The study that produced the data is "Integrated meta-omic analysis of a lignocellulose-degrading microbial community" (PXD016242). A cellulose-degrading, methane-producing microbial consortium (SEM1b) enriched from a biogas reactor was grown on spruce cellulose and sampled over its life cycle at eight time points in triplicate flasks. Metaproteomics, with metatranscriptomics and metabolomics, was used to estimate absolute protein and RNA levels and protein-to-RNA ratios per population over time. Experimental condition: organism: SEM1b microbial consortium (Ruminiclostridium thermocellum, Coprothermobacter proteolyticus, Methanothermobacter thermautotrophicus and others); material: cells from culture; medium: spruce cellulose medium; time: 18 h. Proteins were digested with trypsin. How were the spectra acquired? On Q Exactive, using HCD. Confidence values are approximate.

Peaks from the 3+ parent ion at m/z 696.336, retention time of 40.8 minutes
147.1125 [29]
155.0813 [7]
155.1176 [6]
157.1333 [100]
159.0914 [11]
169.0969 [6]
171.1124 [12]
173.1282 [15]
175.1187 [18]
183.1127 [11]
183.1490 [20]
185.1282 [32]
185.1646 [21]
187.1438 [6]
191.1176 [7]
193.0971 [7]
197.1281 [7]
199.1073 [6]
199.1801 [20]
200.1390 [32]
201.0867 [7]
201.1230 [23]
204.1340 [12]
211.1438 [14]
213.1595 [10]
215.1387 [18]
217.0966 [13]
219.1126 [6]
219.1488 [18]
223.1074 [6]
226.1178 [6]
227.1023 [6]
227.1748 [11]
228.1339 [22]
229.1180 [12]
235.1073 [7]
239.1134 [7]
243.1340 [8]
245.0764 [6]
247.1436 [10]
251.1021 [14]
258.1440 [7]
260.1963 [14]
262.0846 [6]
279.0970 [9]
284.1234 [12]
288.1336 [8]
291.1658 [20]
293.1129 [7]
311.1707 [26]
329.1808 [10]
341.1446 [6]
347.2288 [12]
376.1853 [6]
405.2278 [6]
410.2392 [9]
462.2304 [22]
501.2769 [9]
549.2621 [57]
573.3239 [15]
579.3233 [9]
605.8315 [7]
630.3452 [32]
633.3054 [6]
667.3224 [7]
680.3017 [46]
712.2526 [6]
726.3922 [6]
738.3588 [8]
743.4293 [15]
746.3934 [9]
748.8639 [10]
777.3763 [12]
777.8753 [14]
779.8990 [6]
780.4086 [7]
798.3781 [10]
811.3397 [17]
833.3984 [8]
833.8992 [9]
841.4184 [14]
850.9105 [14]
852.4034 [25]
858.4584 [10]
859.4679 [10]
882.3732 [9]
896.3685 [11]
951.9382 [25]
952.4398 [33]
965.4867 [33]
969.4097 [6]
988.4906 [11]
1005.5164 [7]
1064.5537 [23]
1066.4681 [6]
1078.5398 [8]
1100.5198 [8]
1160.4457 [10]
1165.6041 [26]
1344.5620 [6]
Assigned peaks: 147.1125: y1 +K, 260.1963: y2 +I, 347.2288: y3 +S, 573.3239: y5 +PE, 630.3452: y6 +G, 743.4293: y7 +I, 858.4584: y8 +D, 1078.5398: y10 +GY, 748.8639: y14++, 777.3763: y15++ +G, 850.9105: y16++ +F, 951.9382: y18++ +SD, 185.1282: b2 +AI, 896.3685: b9, 1344.5620: b13, 157.1333: a2, 226.1178: internal-GPA, 284.1234: internal-GPE, 777.8753: y15++ 13C, 859.4679: y8 13C, 952.4398: y18++ 13C
Likeliest peptide: AISDFGPADIGYDIGPESIK plus a sodium ion in place of a proton (+21.982 Da), site not determined [90%]
Protein match: Phosphoglycerate kinase (pgk, B5Y8I0) | Protein's organism: Coprothermobacter proteolyticus | Measured neutral mass: 2085.986 Da